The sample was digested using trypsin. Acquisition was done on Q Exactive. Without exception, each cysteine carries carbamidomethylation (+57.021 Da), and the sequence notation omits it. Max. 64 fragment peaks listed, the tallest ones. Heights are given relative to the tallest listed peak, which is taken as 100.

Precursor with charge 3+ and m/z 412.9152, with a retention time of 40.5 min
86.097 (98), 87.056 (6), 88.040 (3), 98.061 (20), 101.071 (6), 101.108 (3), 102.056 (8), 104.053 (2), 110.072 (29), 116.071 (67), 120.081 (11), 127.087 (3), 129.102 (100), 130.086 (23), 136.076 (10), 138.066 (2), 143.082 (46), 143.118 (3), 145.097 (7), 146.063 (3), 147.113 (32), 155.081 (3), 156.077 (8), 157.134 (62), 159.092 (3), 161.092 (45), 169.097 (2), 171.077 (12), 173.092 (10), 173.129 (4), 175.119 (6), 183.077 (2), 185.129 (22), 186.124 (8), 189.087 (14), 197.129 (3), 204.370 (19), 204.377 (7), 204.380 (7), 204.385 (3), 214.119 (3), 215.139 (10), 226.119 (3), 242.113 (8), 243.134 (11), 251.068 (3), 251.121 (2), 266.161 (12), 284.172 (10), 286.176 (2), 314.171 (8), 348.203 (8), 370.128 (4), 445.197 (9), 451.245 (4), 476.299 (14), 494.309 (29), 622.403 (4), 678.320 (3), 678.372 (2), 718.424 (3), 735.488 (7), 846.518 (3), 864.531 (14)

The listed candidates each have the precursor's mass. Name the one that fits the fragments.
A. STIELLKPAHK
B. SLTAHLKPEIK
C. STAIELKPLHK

Best fit: C

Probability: 99%
Labelled peaks: immonium L/I 86.097, immonium K 101.108, immonium E 102.056, immonium H 110.072, y1-H2O 129.102, y1-NH3 130.086, y1 147.113, a2 161.092, b2-H2O 171.077, b2 189.087, b3-H2O 242.113, y2-H2O 266.161, y2 284.172, TAI internal 286.176, AIE internal 314.171, PLH internal 348.203, y4-H2O 476.299, y4 494.309, y5 622.403, y6 735.488, y7-H2O 846.518, y7 864.531